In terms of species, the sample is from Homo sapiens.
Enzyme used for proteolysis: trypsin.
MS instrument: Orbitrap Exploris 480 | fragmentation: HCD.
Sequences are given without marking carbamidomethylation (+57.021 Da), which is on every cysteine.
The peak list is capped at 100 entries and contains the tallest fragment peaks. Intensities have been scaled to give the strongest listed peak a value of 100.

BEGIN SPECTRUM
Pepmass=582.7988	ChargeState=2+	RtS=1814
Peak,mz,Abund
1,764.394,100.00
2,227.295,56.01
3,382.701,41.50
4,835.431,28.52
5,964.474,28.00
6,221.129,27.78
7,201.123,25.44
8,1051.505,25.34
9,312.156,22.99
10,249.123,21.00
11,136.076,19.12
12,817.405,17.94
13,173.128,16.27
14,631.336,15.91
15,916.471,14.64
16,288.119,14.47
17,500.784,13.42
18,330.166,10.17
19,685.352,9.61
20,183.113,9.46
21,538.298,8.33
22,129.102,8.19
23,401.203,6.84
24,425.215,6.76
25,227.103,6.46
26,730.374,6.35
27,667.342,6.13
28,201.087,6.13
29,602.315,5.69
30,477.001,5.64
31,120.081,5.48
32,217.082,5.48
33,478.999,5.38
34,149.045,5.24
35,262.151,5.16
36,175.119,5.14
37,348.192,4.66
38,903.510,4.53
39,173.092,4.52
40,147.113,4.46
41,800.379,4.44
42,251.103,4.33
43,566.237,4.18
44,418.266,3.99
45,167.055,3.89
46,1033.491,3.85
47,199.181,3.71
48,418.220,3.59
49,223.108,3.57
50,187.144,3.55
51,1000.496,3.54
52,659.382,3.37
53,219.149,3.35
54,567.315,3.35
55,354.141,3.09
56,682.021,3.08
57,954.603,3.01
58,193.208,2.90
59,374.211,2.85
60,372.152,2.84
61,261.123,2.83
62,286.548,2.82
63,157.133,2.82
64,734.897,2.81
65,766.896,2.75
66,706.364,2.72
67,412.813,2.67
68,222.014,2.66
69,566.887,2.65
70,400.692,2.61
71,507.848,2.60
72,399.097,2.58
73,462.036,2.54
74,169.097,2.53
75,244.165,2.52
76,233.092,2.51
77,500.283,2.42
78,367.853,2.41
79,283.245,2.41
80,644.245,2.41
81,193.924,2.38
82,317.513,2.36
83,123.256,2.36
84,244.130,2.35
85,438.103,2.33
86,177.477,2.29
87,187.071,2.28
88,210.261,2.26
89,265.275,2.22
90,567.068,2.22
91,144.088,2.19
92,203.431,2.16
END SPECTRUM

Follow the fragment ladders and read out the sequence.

The neutral mass calculated from the precursor m/z 582.7988 and charge 2+ is 1163.583 Da.

The y-ion series, read from the C-terminus, with a start of 19.018 (water plus a proton):
y1 175.119: +156.101 = R
y2 262.151: +87.032 = S
y3 425.215: +163.064 = Y
y4 538.298: +113.083 = L/I
y5 667.342: +129.044 = E
y6 764.394: +97.052 = P
y7 835.431: +71.037 = A
y8 964.474: +129.043 = E
y9 1051.505: +87.031 = S
MH+ exceeds the last y ion by 113.09, corresponding to L/I

Starting from a proton (1.007), the b series reads from the N-terminus:
b2 201.123: +200.116 = tentatively L/I + S, or T + V, order unknown
b3 330.166: +129.043 = E
b4 401.203: +71.037 = A

For the matched peptide, LSEAPELYSR, the calculated mass is 1163.582 Da. Telling L from I takes more than these masses.

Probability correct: 0.99
Peaks accounted for:
imm Y	136.076
int AP	169.097
int EA-CO	173.092
a2	173.128
y1	175.119
b2-H2O	183.113
int EA	201.087
b2	201.123
int SE	217.082
int YS-CO	223.108
int PE	227.103
int YS-H2O	233.092
int YS	251.103
y2	262.151
int SEA	288.119
b3-H2O	312.156
b3	330.166
y6 2+	382.701
b4	401.203
y7 2+	418.220
y3	425.215
y4	538.298
y5	667.342
y6	764.394
y7	835.431
y8	964.474
y9-H2O	1033.491
y9	1051.505